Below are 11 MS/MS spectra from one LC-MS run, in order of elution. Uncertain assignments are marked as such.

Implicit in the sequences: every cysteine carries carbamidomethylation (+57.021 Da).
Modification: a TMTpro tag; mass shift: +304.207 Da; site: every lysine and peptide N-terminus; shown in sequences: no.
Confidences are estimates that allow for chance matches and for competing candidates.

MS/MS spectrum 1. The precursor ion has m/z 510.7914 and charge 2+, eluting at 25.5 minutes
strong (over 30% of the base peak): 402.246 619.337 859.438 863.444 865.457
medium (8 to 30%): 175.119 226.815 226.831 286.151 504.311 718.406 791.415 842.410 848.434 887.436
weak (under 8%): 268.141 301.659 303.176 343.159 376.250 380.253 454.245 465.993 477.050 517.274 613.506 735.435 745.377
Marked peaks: 175.119 is y1 | 286.151 is y3-NH3 | 303.176 is y3 | 343.159 is int QDV | 376.250 is b1 | 402.246 is y4 | 504.311 is b2 | 517.274 is y5 | 619.337 is b3 | 718.406 is b4
Interpretation: AQDVAGR, 0.95
Intensity explained: 40%

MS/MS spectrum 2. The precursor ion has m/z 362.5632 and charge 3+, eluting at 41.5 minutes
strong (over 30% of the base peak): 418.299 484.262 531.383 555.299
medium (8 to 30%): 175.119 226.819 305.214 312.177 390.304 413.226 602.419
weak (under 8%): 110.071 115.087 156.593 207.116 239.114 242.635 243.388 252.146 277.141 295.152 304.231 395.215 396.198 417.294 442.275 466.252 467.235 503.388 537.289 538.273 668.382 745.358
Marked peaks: 110.071 is immonium H | 156.593 is y2^2 | 175.119 is y1 | 207.116 is y3^2 | 239.114 is int TH | 242.635 is y4^2 | 295.152 is y2-NH3 | 305.214 is tag ion | 312.177 is y2 | 390.304 is a1 | 395.215 is y3-H2O | 396.198 is y3-NH3 | 413.226 is y3 | 418.299 is b1 | 466.252 is y4-H2O | 467.235 is y4-NH3 | 484.262 is y4 | 503.388 is a2 | 531.383 is b2 | 537.289 is y5-H2O | 538.273 is y5-NH3 | 555.299 is y5 | 602.419 is b3 | 668.382 is y6
Interpretation: LIAATHR, 0.99
Intensity explained: 89%

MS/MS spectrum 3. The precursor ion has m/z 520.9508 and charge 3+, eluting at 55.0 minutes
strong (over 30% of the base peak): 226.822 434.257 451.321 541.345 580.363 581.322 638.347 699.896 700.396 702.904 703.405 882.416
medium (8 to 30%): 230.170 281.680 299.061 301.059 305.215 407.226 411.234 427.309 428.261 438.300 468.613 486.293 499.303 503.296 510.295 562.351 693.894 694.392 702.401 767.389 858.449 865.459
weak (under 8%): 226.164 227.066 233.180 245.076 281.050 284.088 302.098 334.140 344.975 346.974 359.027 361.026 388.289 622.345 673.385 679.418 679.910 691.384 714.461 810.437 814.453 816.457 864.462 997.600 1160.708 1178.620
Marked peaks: 226.164 is y1^2 | 281.680 is y2-H2O^2 | 284.088 is int GED-H2O | 302.098 is int GED | 305.215 is tag ion | 334.140 is int FGE | 434.257 is b1 | 451.321 is y1 | 562.351 is y2-H2O | 580.363 is y2 | 581.322 is b2 | 638.347 is b3 | 767.389 is b4 | 882.416 is b5
Interpretation: EFGEDVEK, 0.99
Intensity explained: 39%

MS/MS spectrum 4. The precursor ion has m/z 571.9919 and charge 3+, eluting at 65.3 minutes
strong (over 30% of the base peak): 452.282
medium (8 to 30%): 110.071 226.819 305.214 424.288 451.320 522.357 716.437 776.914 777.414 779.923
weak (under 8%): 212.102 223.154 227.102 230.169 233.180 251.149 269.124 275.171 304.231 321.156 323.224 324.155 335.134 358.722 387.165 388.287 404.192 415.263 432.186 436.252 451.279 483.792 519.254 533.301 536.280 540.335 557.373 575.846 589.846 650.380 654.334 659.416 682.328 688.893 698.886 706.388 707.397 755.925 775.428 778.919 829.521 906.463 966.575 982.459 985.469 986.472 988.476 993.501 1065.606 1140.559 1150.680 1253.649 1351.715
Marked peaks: 305.214 is tag ion | 321.156 is y2-NH3 | 519.254 is y4-NH3 | 533.301 is b7^2 | 536.280 is y4 | 557.373 is b2-NH3 | 589.846 is b8^2 | 688.893 is b10^2 | 706.388 is y6 | 777.414 is y7 | 906.463 is y8 | 993.501 is y9 | 1065.606 is b7 | 1140.559 is y10 | 1253.649 is y11
Interpretation: RLFSEAGLPTYR, 0.90
Intensity explained: 15%
Probably mixed in: FPPEPNGYLHLGHAK, 4+, precursor 572.07. Ions: 451.320 is y1 | 522.357 is y2 | 659.416 is y3 | 716.437 is y4 | 775.428 is b4 | 829.521 is y5 | 966.575 is y6

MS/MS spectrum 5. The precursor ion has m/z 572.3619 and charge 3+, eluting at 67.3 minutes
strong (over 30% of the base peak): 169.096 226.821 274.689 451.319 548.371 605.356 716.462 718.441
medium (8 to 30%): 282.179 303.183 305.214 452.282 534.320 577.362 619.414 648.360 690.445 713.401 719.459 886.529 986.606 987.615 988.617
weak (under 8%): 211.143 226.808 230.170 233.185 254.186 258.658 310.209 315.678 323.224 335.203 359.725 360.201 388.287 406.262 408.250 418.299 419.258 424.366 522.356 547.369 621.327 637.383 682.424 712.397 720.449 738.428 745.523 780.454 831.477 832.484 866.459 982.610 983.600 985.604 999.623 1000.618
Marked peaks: 169.096 is int PA | 211.143 is int IP | 274.689 is y2^2 | 282.179 is int AIP | 305.214 is tag ion | 310.209 is y3^2 | 406.262 is b1 | 451.319 is y1 | 534.320 is b2 | 548.371 is y2 | 577.362 is a3 | 605.356 is b3 | 619.414 is y3 | 690.445 is a4 | 716.462 is y4 | 718.441 is b4 | 886.529 is b6 | 999.623 is b7
Interpretation: TQAIPALPAPK, 0.99
Intensity explained: 64%

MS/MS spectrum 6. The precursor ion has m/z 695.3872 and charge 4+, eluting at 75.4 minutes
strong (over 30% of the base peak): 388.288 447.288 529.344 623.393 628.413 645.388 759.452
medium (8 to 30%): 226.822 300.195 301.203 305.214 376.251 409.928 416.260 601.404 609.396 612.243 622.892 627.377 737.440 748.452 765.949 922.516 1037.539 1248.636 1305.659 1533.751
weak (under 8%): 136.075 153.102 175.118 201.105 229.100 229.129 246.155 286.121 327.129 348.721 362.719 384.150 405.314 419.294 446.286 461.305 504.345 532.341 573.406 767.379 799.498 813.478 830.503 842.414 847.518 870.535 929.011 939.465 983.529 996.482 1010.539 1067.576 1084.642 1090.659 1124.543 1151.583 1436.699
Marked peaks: 136.075 is immonium Y | 175.118 is y1 | 201.105 is int PM-CO | 229.100 is int PM | 229.129 is y2-NH3 | 246.155 is y2 | 286.121 is int PMG | 305.214 is tag ion | 327.129 is int PND | 376.251 is b1 | 384.150 is int GPND | 416.260 is y4 | 419.294 is a2 | 447.288 is b2 | 504.345 is int AK | 529.344 is y5 | 612.243 is int PMGPND | 623.393 is b7^2 | 627.377 is b4-H2O | 628.413 is y6 | 645.388 is b4 | 737.440 is b9^2 | 759.452 is y7 | 765.949 is b10^2 | 767.379 is y14^2 | 799.498 is int PTPAK | 813.478 is b6 | 922.516 is y8 | 929.011 is b13^2 | 983.529 is y15^2 | 1010.539 is b14^2 | 1037.539 is y9 | 1067.576 is y17^2 | 1151.583 is y10 | 1248.636 is y11 | 1305.659 is y12 | 1436.699 is y13 | 1533.751 is y14
Interpretation: AAPTPAKPMGPNDYMVIGLAR, 0.99
Intensity explained: 75%

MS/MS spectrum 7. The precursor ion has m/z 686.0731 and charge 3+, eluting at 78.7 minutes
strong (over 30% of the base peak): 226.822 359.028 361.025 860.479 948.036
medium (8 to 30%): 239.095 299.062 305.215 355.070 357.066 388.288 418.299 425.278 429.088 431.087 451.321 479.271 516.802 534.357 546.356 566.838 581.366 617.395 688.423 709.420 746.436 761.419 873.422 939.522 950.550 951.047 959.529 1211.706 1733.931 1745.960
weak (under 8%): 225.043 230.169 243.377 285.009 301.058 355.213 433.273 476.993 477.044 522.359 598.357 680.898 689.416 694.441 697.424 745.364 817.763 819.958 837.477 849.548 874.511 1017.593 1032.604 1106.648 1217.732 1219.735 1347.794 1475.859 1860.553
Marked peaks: 305.215 is tag ion | 418.299 is b1 | 425.278 is y4^2 | 581.366 is b2 | 709.420 is b3 | 819.958 is y11^2 | 837.477 is b4 | 849.548 is y4 | 1017.593 is y6-H2O | 1106.648 is y7 | 1219.735 is y8 | 1347.794 is y9 | 1475.859 is y10
Interpretation: LYQQLAADLKER, 0.90
Intensity explained: 13%

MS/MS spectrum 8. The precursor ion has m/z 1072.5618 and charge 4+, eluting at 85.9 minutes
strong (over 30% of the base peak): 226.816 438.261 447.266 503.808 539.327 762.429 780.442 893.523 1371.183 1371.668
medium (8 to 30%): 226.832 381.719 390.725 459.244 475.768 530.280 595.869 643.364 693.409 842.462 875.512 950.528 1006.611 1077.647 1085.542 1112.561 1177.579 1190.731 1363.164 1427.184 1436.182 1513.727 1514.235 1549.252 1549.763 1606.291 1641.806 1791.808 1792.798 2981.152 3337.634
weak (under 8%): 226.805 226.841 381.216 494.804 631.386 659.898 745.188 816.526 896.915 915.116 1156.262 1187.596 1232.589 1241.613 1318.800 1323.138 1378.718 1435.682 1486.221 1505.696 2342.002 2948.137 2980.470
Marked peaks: 459.244 is y3 | 530.280 is y4 | 643.364 is y5 | 693.409 is b4 | 762.429 is b5-H2O | 780.442 is b5 | 842.462 is y7 | 875.512 is b6-H2O | 893.523 is b6 | 950.528 is int PYQEK | 1006.611 is b7 | 1077.647 is b8 | 1085.542 is y9 | 1112.561 is y16^2 | 1190.731 is b9 | 1232.589 is y18-NH3^2 | 1318.800 is b11 | 1371.183 is y20^2 | 1427.184 is y21-NH3^2 | 1435.682 is y21^2 | 1513.727 is y23^2 | 1514.235 is y23^2 iso1 | 1549.252 is y24^2 | 1549.763 is y24^2 iso1 | 1791.808 is y15 | 1792.798 is y15 iso1
Interpretation: TSSLSILAIAGVEPYQEKPGEEYMNEAQLAHFR, 0.99
Intensity explained: 42%

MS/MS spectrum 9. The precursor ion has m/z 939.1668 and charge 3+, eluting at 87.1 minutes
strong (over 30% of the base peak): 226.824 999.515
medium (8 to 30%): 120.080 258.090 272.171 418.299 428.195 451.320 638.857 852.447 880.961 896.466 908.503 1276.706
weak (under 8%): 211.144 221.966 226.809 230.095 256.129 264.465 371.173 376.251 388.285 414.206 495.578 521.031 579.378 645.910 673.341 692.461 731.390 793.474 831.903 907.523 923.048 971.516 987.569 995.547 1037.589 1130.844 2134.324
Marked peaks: 120.080 is immonium F | 256.129 is int PGT | 371.173 is int PCI | 418.299 is b1 | 428.195 is int PCIG | 451.320 is y1 | 638.857 is y9^2 | 793.474 is y4 | 852.447 is b5 | 908.503 is y5 | 971.516 is a6 | 999.515 is b6 | 1276.706 is y9
Interpretation: LTEM(+15.99)GFPCIGLPGTIDNDIK, 0.90
Intensity explained: 38%

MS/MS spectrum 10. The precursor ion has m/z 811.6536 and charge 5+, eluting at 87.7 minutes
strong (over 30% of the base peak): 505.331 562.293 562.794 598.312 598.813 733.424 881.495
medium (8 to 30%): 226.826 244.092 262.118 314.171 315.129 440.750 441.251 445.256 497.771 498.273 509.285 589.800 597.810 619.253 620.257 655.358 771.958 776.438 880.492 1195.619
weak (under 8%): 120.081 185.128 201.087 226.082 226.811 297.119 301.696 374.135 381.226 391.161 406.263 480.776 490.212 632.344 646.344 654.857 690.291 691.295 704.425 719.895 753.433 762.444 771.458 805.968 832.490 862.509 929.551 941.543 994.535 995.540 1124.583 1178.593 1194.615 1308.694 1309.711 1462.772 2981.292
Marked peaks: 704.425 is b4 | 805.968 is y15^2 | 832.490 is b6 | 862.509 is y16^2 | 929.551 is y6 | 941.543 is y18^2
Interpretation: NTAIGAGAGALGGAVLTDGSTLGTLGGAAVGGVIGHQVGK, 0.60

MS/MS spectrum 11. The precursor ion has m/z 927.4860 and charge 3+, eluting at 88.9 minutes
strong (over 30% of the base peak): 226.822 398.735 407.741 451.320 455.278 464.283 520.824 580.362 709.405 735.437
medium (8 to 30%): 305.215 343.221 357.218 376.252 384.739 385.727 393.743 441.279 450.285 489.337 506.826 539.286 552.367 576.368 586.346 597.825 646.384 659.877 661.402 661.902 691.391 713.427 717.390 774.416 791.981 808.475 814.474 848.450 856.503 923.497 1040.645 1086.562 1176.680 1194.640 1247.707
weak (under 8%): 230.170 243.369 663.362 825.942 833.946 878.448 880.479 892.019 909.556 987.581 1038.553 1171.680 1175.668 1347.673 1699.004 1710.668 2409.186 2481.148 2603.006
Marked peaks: 305.215 is tag ion | 357.218 is b4^2 | 376.252 is b1 | 398.735 is b5-H2O^2 | 407.741 is b5^2 | 451.320 is y1 | 455.278 is b6-H2O^2 | 464.283 is b6^2 | 489.337 is b2 | 520.824 is b7^2 | 576.368 is b3 | 580.362 is y2 | 586.346 is b8^2 | 659.877 is b9^2 | 691.391 is y3-H2O | 709.405 is y3 | 713.427 is b4 | 717.390 is b10^2 | 774.416 is b11^2 | 808.475 is y4 | 814.474 is b5 | 909.556 is b6-H2O | 923.497 is y5 | 1040.645 is b7 | 1086.562 is y6 | 1171.680 is b8 | 1347.673 is y8
Interpretation: ALSHTLLMFDNFYDVEEK, 0.99
Intensity explained: 62%

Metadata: Enzymatic digestion was performed using trypsin. Instrument of acquisition: Orbitrap Fusion Lumos.